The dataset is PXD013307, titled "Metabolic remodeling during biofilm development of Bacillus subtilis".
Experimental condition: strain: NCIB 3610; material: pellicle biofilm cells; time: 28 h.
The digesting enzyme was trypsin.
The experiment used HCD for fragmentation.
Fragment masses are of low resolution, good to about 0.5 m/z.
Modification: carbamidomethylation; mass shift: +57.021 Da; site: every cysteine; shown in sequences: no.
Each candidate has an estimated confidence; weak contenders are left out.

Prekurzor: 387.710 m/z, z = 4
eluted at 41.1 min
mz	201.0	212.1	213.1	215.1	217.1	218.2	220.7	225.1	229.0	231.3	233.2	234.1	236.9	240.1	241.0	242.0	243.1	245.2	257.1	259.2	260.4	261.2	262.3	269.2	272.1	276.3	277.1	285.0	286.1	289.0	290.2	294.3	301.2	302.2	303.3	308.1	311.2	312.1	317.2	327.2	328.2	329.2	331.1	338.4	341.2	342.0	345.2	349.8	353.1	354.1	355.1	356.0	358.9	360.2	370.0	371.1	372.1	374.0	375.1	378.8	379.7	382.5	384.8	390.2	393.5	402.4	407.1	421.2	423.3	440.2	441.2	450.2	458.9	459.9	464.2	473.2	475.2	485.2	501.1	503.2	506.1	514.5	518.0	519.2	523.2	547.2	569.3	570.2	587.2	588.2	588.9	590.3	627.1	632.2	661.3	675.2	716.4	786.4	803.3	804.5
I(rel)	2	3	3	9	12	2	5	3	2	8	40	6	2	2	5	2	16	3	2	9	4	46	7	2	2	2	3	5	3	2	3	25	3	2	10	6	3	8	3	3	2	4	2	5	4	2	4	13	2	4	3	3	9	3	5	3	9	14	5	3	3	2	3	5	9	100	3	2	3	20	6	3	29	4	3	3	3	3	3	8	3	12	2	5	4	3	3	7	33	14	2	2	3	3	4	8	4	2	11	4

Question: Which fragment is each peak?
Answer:
y2 +RK 303.3
y3 +H 440.2
y4 +F 587.2
y4²⁺ 294.3
y5 +E 716.4
y5²⁺ 358.9
y6 +S 803.3
y6²⁺ 402.4
y7²⁺ +I 458.9
b2 +LF 261.2
b3 +L 374.0
b4 +E 503.2
b5 +E 632.2
b2-H2O 243.1
a2 233.2
y3 isotope 441.2
y4 isotope 588.2
y6 isotope 804.5

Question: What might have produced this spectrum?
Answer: LFLEEISEFHRK
Estimated confidence: almost certain, 99%